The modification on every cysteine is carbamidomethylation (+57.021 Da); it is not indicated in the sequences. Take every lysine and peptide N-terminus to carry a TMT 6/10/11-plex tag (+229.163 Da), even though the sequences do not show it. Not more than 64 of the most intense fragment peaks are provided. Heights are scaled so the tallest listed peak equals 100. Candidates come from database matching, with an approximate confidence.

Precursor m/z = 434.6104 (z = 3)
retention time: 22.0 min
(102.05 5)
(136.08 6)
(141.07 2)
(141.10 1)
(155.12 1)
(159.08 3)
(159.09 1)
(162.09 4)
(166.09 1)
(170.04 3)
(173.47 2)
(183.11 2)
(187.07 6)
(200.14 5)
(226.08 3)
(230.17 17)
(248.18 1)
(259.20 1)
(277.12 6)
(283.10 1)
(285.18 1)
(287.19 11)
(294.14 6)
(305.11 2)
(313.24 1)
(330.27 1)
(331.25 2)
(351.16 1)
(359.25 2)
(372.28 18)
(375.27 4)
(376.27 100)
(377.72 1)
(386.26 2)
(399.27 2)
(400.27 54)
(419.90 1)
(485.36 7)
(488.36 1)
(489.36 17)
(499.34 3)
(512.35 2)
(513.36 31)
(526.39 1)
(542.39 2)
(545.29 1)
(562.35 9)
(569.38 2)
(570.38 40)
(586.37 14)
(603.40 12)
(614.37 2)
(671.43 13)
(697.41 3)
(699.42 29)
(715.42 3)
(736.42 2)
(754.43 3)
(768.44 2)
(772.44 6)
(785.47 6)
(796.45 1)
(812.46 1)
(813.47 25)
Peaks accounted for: 376.27 y1+ +K | 489.36 y2+ +I | 603.40 y3+ +N | 287.19 b1+ +G | 400.27 b2+ +L | 513.36 b3+ +L | 570.38 b4+ +G | 699.42 b5+ +E | 813.47 b6+ +N | 359.25 y1-NH3+ | 586.37 y3-NH3+ | 715.42 y4-NH3+ | 772.44 y5-NH3+ | 796.45 b6-NH3+ | 259.20 a1+ | 372.28 a2+ | 485.36 a3+ | 542.39 a4+ | 671.43 a5+ | 785.47 a6+ | 159.08 internal GE-CO | 187.07 internal GE | 102.05 imm. E | 230.17 tag ion
Best candidate: GLLGENIK, 99%
Formula: C53[13C]8H106N12[15N]2O16 | Theoretical neutral mass: 1300.8120 Da | Share of listed intensity explained: 81% | Bonds covered: 7 of 7 | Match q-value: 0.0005 | From protein: NADH dehydrogenase [ubiquinone] 1 alpha subcomplex subunit 13 (CTHT_0049240, G0SB83) | Species: Chaetomium thermophilum | Observed mass: 1300.809 Da | Order taken from the database: none

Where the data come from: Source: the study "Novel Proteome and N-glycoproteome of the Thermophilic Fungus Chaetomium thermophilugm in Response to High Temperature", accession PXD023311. Species of origin: Thermochaetoides thermophila. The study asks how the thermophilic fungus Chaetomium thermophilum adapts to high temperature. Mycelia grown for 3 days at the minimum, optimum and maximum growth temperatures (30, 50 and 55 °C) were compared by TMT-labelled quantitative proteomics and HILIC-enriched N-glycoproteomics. Proteolytic enzyme: trypsin. The peptide ions were fragmented by HCD; the mass spectrometer was Q Exactive Plus.